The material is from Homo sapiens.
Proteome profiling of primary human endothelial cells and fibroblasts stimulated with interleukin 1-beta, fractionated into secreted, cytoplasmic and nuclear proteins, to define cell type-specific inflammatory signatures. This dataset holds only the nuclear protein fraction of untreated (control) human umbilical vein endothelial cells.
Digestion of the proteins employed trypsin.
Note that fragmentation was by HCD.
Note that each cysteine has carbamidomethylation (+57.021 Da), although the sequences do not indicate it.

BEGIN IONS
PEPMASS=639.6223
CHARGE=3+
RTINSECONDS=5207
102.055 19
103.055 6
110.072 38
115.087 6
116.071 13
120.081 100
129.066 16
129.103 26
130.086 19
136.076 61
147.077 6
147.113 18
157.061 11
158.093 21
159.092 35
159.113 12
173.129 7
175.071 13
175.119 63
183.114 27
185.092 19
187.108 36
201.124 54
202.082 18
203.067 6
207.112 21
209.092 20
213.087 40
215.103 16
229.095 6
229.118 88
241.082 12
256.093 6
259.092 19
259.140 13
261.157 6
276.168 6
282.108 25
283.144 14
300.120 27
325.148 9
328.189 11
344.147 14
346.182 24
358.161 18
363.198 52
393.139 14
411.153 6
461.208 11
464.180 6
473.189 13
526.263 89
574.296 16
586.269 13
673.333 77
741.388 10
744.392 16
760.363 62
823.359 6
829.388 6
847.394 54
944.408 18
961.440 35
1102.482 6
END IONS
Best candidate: LDVEEPDSANSSFYSTR
Estimated confidence: 0.99
Elemental formula: C81H121N21O33 | Calculated mass: 1915.8436 Da | Precursor mass error: +0.8 ppm | From protein: Nuclear mitotic apparatus protein 1 (NUMA1, Q14980) | Protein positions: 1823-1839 | Order not fixed by the main ion series: L1-D2, P6-A9
Peak assignments:
m/z 102.055: imm(E)
m/z 120.081: imm(F)
m/z 136.076: imm(Y)
m/z 147.077: int(SS-CO)
m/z 157.061: int(SS-H2O)
m/z 158.093: y1-NH3+
m/z 175.071: int(SS)
m/z 175.119: y1+
m/z 185.092: int(PD-CO)
m/z 187.108: int(DV-CO)
m/z 201.124: a2+
m/z 202.082: int(NS)
m/z 203.067: int(DS)
m/z 213.087: int(PD)
m/z 215.103: int(DV)
m/z 229.118: b2+
m/z 241.082: int(EE-H2O)
m/z 259.092: int(EE)
m/z 259.140: y2-NH3+
m/z 276.168: y2+
m/z 282.108: int(PDS-H2O)
m/z 300.120: int(PDS)
m/z 328.189: b3+
m/z 344.147: int(DVE)
m/z 358.161: int(VEE)
m/z 363.198: y3+
m/z 473.189: int(DVEE)
m/z 526.263: y4+
m/z 586.269: b5+
m/z 673.333: y5+
m/z 760.363: y6+
m/z 829.388: y7-H2O+
m/z 847.394: y7+
m/z 944.408: y8-NH3+
m/z 961.440: y8+
m/z 1102.482: y10-NH3+